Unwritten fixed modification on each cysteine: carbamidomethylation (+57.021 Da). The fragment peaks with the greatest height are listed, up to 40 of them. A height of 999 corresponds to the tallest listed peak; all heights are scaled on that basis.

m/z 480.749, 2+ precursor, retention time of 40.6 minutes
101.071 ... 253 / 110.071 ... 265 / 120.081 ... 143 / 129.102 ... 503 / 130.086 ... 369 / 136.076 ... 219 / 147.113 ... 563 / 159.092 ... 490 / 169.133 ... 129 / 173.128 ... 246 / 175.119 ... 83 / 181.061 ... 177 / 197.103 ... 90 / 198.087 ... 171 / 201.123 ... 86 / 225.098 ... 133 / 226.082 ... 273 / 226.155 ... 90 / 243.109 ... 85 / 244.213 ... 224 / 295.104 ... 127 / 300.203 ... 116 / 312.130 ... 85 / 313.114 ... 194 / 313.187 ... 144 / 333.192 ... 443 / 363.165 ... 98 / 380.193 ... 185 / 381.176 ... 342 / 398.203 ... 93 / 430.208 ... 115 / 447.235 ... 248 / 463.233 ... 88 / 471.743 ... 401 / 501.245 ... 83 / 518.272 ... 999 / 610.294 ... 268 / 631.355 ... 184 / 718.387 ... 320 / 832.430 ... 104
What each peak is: y1 = 147.113, y2 = 333.192, y3 = 447.235, y4 = 518.272, y5 = 631.355, y6 = 718.387, y7 = 832.430, b2 = 243.109, y1-18 = 129.102, y1-17 = 130.086, y3-17 = 430.208, y4-17 = 501.245, b2-18 = 225.098, b2-17 = 226.082, b3-18 = 312.130, b3-17 = 313.114, b6-18 = 610.294, a1 = 101.071, prec-18^2+ = 471.743, int. SI-28 = 173.128, int. SI = 201.123, Imm-W = 159.092
ID: QNSIANWK, firm, 99%
Chemical formula: C42H65N13O13
Theoretical neutral mass: 959.4825 Da
Bonds covered: 7 of 7
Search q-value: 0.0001
Organism: Entamoeba histolytica

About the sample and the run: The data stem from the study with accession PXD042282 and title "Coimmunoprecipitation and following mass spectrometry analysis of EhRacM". This sample is of Entamoeba histolytica HM-1:IMSS origin. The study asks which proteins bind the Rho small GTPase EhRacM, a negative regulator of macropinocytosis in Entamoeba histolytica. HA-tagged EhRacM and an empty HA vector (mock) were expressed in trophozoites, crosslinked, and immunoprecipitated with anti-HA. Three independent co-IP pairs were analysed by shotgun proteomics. The sample: strain: HM-1:IMSS; material: trophozoites; genotype: empty vector (pEhEx-HA mock); treatment: DSP crosslinking; medium: BIS medium; extract: anti-HA co-immunoprecipitation eluate. The peptides result from digestion with trypsin. Instrument = Orbitrap Fusion Lumos.